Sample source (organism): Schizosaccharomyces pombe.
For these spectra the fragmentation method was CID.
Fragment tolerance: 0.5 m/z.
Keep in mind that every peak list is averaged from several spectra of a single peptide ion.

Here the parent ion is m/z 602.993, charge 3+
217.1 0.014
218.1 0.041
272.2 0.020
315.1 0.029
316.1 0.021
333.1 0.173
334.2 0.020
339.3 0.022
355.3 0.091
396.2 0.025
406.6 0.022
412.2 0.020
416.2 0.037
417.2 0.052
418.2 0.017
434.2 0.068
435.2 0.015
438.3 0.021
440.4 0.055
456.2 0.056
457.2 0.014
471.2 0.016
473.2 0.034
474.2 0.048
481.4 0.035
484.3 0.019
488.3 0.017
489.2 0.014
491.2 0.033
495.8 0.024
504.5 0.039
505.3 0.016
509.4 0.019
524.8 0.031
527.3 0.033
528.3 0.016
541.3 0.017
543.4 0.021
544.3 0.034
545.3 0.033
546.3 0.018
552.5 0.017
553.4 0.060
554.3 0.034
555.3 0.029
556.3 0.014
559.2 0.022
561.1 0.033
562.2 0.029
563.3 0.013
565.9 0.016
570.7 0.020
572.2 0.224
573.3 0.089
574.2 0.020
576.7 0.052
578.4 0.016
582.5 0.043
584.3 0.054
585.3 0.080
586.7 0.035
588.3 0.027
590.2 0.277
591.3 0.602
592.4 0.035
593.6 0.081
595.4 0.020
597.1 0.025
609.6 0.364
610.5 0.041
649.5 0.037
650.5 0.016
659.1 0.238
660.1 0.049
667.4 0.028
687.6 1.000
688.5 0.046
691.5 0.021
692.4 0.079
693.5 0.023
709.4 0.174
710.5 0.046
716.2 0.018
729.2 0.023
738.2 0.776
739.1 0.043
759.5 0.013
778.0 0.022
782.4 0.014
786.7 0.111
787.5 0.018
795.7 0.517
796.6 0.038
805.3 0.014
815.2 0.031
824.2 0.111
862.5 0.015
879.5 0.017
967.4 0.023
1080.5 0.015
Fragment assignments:
* 687.6 = y_13++
* 738.2 = y_14++
* 795.7 = y_15++
* 609.6 = y_11++
* 590.2 = b_6+
* 659.1 = y_12++
* 572.2 = b_6-H2O+
* 709.4 = y_6+
* 333.1 = b_3+
* 824.2 = y_16++
* 786.7 = y_15-H2O++
* 355.3 = y_6++
* 573.3 = b_6-H2O+ isotope
* 434.2 = b_4+
* 440.4 = y_8++
* 710.5 = y_6+ isotope
* 218.1 = b_2+
* 504.5 = y_9++
* 473.2 = b_5-H2O+
* 561.1 = y_10++
* 491.2 = b_5+
* 315.1 = b_3-H2O+
* 435.2 = b_4+ isotope
Ranked matches:
* C[Carbamidomethyl]GDTGVPLQGIPALRPR [confident, 99%]
Matched intensity: 62%
Cleavages seen: 10 of 16